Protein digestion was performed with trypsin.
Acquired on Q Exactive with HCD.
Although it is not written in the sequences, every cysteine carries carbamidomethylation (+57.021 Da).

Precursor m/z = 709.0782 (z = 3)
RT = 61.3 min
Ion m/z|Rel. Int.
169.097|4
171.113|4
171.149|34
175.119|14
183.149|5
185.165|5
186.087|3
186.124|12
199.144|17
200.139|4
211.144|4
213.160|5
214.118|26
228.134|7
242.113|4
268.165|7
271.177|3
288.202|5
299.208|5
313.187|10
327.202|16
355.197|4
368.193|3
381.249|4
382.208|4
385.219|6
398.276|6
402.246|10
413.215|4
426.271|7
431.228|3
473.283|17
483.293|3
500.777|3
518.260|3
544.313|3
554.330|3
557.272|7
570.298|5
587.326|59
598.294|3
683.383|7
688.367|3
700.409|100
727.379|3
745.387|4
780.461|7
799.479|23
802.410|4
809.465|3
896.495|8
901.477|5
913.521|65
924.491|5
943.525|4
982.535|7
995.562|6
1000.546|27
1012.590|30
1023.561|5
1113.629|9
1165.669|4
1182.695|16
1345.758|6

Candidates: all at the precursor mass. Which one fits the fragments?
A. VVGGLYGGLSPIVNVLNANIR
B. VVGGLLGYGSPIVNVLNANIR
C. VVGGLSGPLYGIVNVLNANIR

Candidate C, VVGGLSGPLYGIVNVLNANIR. Series b and y, matched ions: 14 for A, 14 for B and 18 for C.

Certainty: 99%
Identified fragments:
y1: 175.119
y2: 288.202
y3: 402.246
y4: 473.283
y5: 587.326
y6: 700.409
y7: 799.479
y8: 913.521
y9: 1012.590
y11: 1182.695
y12: 1345.758
b2: 199.144
b4: 313.187
b5: 426.271
b9: 780.461
b10: 943.525
b11: 1000.546
b12: 1113.629
y2-NH3: 271.177
y3-NH3: 385.219
y5-NH3: 570.298
y6-NH3: 683.383
y8-NH3: 896.495
y9-NH3: 995.562
y11-NH3: 1165.669
b11-H2O: 982.535
a2: 171.149
a5: 398.276
int GL: 171.113
int PL-CO: 183.149
int IV-CO: 185.165
int NA: 186.087
int VN-CO: 186.124
int LN-CO: 200.139
int PL: 211.144
int IV: 213.160
int VN: 214.118
int LN: 228.134
int SGP: 242.113
int GPL: 268.165
int IVN: 327.202
int LSGP: 355.197
int LNAN: 413.215
int GPLY: 431.228
int PLYGI: 544.313